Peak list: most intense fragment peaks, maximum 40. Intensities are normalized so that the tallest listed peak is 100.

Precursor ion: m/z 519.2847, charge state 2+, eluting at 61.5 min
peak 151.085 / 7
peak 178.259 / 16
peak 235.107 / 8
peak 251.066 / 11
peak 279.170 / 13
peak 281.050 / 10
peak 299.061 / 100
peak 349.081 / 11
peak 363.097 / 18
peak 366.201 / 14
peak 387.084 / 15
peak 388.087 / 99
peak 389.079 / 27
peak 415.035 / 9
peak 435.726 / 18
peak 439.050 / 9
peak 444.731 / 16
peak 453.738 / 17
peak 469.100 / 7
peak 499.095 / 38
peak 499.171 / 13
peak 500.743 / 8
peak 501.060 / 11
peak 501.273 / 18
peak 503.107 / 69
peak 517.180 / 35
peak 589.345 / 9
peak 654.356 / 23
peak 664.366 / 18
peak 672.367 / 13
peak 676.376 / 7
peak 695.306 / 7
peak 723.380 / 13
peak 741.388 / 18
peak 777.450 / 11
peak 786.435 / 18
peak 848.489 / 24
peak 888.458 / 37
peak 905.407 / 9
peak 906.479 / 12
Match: ETARLTSFI [90%]
Modified residues: none; Molecular formula: C46H76N12O15; Calculated monoisotopic mass: 1036.5553 Da; Share of listed intensity explained: 18%; Protein match: T-complex protein 1 subunit beta (CCT2, P78371); Location: 22-30; Taxon: Homo sapiens; Stretches of unproven order: E1-T6
Fragment matches: 279.170 is y2, 366.201 is y3, 444.731 is b8-H2O++, 453.738 is b8++, 654.356 is b6-H2O, 672.367 is b6, 741.388 is b7-H2O, 888.458 is b8-H2O

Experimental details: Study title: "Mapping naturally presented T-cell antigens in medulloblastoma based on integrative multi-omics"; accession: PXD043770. The biological material was derived from Homo sapiens. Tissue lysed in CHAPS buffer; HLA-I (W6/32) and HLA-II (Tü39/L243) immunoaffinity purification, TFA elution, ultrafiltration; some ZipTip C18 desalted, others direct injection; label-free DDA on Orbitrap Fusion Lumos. Recorded for this sample: material: brain tumor tissue; clinical group: medulloblastoma; extract: HLA class I immunoprecipitation (W6/32). The peptides under study were measured in the absence of a protease digestion step. The instrument in this experiment was Orbitrap Fusion Lumos; ions were fragmented by CID.